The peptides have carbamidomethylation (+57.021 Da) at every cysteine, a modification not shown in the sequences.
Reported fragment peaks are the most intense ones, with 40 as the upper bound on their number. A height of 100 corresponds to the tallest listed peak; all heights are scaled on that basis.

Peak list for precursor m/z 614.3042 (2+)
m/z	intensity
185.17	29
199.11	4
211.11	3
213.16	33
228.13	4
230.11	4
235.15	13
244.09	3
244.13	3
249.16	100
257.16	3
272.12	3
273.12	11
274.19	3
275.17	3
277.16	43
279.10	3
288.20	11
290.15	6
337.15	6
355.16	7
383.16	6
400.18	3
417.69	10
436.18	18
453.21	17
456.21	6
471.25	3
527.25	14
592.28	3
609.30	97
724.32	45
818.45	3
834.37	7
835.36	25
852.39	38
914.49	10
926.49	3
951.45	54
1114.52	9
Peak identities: 290.15 = y2 | 453.21 = y3 | 609.30 = y5 | 724.32 = y6 | 852.39 = y7 | 951.45 = y8 | 1114.52 = y9 | 277.16 = b2 | 273.12 = y2-17 | 436.18 = y3-17 | 834.37 = y7-18 | 835.36 = y7-17 | 417.69 = y7-18(2+) | 249.16 = a2 | 228.13 = int(VQ) | 244.09 = int(QD) | 272.12 = int(DGV) | 279.10 = int(YD) | 400.18 = int(VQDG)
Rank 1: LYVQDGVYDR (99%)
Modifications: none; Calculated monoisotopic mass: 1226.5932 Da; Matched intensity: 75%; Cleavages seen: 7 of 9; Order not shown by the fragments: G6-V7, D9-R10

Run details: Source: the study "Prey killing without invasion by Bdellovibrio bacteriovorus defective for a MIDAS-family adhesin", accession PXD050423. The sample: organism: Escherichia coli prey with Bdellovibrio bacteriovorus predator; strain: B. bacteriovorus HD100 Δbd0875 on E. coli S17-1; material: empty bdelloplasts enriched by Percoll gradient; genotype: predator deletion of bd0875 (MIDAS adhesin). Enzyme used for proteolysis: trypsin. These are HCD spectra acquired on Q Exactive.